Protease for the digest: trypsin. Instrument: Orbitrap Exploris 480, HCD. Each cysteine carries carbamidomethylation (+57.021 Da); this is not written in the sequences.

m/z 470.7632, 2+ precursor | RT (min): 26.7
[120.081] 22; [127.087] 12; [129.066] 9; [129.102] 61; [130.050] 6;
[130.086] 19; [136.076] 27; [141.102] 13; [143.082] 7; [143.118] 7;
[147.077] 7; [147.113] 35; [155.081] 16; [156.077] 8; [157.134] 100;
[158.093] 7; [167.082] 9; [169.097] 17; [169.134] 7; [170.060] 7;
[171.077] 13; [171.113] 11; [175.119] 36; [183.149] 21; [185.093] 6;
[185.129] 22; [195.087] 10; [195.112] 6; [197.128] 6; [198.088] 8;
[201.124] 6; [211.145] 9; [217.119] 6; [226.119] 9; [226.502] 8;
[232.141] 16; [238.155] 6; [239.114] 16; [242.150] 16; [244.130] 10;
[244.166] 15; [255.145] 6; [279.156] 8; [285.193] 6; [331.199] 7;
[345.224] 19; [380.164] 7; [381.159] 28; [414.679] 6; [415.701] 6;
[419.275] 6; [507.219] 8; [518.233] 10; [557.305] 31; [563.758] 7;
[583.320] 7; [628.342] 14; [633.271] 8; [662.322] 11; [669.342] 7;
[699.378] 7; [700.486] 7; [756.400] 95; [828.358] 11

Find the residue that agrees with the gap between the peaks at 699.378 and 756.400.
Here the gap is 57.022, a match for glycine (G) with its residue mass of 57.021.

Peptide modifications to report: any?
No modification to report.

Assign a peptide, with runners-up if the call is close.
AIGAAPDAVR
Reliability: 0.99

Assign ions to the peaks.
| m/z | ion |
|---|---|
| 175.119 | y1 |
| 345.224 | y3 |
| 557.305 | y5 |
| 279.156 | y5^2 |
| 628.342 | y6 |
| 699.378 | y7 |
| 756.400 | y8 |
| 185.129 | b2 |
| 242.150 | b3 |
| 158.093 | y1-NH3 |
| 157.134 | a2 |